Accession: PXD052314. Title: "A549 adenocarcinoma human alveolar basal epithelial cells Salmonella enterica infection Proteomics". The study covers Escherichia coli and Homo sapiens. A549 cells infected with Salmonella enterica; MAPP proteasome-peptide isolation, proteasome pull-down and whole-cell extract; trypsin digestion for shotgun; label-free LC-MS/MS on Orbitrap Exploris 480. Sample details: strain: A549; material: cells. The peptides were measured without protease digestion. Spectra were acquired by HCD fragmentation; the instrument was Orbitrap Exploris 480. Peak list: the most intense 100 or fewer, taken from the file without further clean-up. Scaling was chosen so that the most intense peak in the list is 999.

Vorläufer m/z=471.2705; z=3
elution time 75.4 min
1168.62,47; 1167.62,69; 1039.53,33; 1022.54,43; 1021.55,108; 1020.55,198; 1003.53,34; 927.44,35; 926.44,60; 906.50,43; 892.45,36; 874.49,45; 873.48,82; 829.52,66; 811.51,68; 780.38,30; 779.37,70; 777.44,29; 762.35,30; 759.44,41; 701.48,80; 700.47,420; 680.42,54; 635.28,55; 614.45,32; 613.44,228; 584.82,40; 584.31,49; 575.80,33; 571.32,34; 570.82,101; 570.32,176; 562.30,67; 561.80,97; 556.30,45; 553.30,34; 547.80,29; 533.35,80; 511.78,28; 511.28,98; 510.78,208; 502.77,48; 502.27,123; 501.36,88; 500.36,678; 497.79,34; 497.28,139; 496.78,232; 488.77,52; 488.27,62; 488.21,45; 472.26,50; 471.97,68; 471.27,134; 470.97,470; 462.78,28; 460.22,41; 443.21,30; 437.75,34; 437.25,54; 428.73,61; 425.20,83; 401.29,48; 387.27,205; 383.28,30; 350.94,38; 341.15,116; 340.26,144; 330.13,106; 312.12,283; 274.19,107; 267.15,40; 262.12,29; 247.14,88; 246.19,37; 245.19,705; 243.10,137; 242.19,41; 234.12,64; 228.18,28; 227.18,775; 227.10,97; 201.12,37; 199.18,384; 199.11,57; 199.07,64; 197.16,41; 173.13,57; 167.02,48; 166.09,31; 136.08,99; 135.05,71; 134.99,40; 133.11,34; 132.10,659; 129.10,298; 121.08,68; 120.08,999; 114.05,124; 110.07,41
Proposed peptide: KIKYPENFFLL - 99%
Modifications: none
Error: -1.0 ppm
Intensity explained: 44%
Bond coverage: 7 of 10
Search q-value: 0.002
Neutral mass: 1410.790 Da
Stretches of unproven order: K1-I2, K3-Y4, P5-E6
Labelled peaks: 120.08 Imm-F, 121.08 Imm-F 13C, 132.10 y1+, 133.11 y1+ 13C, 136.08 Imm-Y, 227.18 y2-H2O+, 228.18 y2-H2O+ 13C, 242.19 b2+, 245.19 y2+, 246.19 y2+ 13C, 341.15 internal PEN, 428.73 b7-NH3++, 437.25 b7++, 437.75 b7++ 13C, 471.27 precursor+++, 502.27 b8-NH3++, 502.77 b8-NH3++ 13C, 510.78 b8++, 511.28 b8++ 13C, 511.78 b8++ 13C2, 533.35 b4+, 575.80 b9-NH3++, 584.31 b9++, 584.82 b9++ 13C, 635.28 internal PENFF, 759.44 b6+, 873.48 b7+, 874.49 b7+ 13C, 1003.53 b8-NH3+, 1020.55 b8+, 1021.55 b8+ 13C, 1167.62 b9+, 1168.62 b9+ 13C